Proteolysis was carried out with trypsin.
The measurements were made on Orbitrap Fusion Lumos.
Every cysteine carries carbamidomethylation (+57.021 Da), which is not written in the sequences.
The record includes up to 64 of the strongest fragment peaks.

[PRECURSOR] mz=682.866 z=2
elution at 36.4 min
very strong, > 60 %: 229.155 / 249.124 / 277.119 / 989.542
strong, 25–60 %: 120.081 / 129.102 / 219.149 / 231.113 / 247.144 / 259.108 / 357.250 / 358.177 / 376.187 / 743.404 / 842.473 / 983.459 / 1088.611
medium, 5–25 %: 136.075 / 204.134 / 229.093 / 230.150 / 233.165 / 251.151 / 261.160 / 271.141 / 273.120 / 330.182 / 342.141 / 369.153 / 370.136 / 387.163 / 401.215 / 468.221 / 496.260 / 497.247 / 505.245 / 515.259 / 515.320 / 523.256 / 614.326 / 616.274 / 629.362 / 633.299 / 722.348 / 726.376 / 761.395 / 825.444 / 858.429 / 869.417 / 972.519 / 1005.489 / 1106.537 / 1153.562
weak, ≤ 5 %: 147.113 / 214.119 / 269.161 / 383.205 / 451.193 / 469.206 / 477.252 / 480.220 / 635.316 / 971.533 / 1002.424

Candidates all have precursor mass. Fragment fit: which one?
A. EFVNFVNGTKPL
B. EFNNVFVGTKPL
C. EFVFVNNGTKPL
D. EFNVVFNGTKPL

C, sequence EFVFVNNGTKPL.

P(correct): 99%
Annotation:
120.081,imm F
214.119,internal VN
219.149,internal FV-CO
229.093,internal NN
229.155,y2
230.150,internal TK
247.144,internal FV
249.124,a2
259.108,b2-H2O
273.120,internal NGT
277.119,b2
357.250,y3
358.177,b3-H2O
376.187,b3
387.163,internal NNGT
401.215,internal NGTK
505.245,b4-H2O
515.320,y5
523.256,b4
629.362,y6
726.376,y7-NH3
743.404,y7
825.444,y8-NH3
842.473,y8
971.533,y9-H2O
972.519,y9-NH3
989.542,y9
1088.611,y10